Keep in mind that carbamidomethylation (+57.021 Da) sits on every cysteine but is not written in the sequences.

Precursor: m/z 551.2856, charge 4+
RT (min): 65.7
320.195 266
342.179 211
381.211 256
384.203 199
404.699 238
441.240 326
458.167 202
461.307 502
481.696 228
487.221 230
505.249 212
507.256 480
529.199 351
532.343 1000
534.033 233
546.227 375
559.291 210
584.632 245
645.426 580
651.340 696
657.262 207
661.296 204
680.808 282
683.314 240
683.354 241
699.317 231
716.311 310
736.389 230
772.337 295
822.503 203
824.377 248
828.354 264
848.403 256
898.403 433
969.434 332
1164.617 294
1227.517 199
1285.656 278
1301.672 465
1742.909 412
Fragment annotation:
- 461.307: y4
- 532.343: y5 +A
- 645.426: y6 +L
- 1164.617: y10
- 1301.672: y11 +H
- 651.340: y11^2
- 736.389: y13^2 +AV
- 384.203: internal-VHF
- 529.199: internal-HFED
Match: AM[Oxidation]IEAGAAAVHFEDQLASVKK - 90%
Modified residues: oxidation on M2
Calculated mass: 2201.1151 Da
Error: -0.8 ppm
Source protein: Isocitrate lyase (aceA, P0A9G6)
Location: 174-194
Organism: Escherichia coli
Residues the ladder does not order: A1-A8, A9-V10, F12-Q15, S18-K21

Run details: Organism(s): Escherichia coli. Sample details: run type: fraction series; extract: tryptic digest, SCX StageTip fractionation; fraction: SCX fraction 1. Peptides were produced with trypsin as the protease. Instrument of acquisition: timsTOF Pro.